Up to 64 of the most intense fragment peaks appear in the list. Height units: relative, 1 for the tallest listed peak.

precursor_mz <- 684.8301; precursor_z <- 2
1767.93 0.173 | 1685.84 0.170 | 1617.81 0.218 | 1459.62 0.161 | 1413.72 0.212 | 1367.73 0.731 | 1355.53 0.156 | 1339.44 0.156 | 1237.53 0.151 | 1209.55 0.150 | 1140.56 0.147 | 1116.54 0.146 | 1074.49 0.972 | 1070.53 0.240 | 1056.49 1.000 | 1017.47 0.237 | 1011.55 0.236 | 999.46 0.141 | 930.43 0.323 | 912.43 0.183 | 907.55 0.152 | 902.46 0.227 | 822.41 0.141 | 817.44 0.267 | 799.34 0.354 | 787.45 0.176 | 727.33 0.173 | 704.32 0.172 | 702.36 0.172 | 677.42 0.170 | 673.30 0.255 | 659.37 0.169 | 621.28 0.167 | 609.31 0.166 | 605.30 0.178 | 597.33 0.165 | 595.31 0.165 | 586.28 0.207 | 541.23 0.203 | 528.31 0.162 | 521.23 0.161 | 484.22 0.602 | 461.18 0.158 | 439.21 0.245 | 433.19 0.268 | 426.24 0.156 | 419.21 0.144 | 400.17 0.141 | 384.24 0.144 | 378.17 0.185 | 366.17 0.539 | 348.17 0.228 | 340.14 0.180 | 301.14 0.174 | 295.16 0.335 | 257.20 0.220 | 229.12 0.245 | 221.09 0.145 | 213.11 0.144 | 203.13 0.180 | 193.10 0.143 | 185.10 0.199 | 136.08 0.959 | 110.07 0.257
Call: DIHYGSGSLSGYL (confident)
PTMs: none
Chemical formula: C61H89N15O21
Calculated monoisotopic mass: 1367.6357 Da
Error: +7.2 ppm
Bond coverage: 6 of 12
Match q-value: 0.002
Protein's organism: Homo sapiens
Peak labels: 295.16 -> y_2; 439.21 -> y_4; 366.17 -> b_3; 673.30 -> b_6; 930.43 -> b_9; 1017.47 -> b_10; 1074.49 -> b_11; 1237.53 -> b_12; 822.41 -> y_9-18; 348.17 -> b_3-18; 799.34 -> b_8-18; 400.17 -> b_8-18^2+; 912.43 -> b_9-18; 999.46 -> b_10-18; 1056.49 -> b_11-18; 1209.55 -> a_12; 110.07 -> Imm-H

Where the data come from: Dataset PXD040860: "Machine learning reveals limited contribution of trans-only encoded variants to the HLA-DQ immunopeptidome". The sample was prepared from Homo sapiens. Conditions of this sample: run type: fraction series; strain: IHW09043; material: HLA-homozygous B lymphoblastoid cells; medium: RPMI with 15% fetal bovine serum and sodium pyruvate; extract: HLA-DQ-bound peptides (SPVL3 antibody affinity eluate); fraction: RP-HPLC fraction 22. The peptides were analyzed without enzymatic digestion. Instrument: TripleTOF 5600.